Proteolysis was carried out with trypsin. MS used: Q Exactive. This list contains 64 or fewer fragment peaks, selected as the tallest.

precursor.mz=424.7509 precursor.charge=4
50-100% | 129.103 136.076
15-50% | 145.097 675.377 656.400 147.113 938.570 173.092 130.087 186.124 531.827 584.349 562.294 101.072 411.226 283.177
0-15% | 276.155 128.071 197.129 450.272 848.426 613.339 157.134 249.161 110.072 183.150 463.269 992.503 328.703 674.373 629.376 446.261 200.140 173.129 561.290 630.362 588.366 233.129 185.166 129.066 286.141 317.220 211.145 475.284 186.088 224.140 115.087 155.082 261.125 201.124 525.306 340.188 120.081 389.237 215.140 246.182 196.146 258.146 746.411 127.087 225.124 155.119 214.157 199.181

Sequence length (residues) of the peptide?
15 residues long.

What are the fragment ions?
147.11: y1 +K, 246.18: y2 +V, 317.22: y3 +A, 446.26: y4 +E, 656.40: y6 +PI, 328.70: y6++, 938.57: y9 +PGK, 630.36: b5, 129.10: y1-H2O, 130.09: y1-NH3, 525.31: y10-NH3++, 224.14: b2-H2O, 225.12: b2-NH3, 450.27: b4-NH3, 613.34: b5-NH3, 101.07: a1, 214.16: a2, 283.18: PGK internal, 340.19: PIE internal, 411.23: PIEA internal, 136.08: immonium Y

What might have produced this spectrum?
QLKPYQPGKPIEAVK
P(correct): 99%

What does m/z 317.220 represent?
m/z 317.220 is due to y3, that is, the last 3 residues (AVK), charge 1+.

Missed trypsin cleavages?
There are none.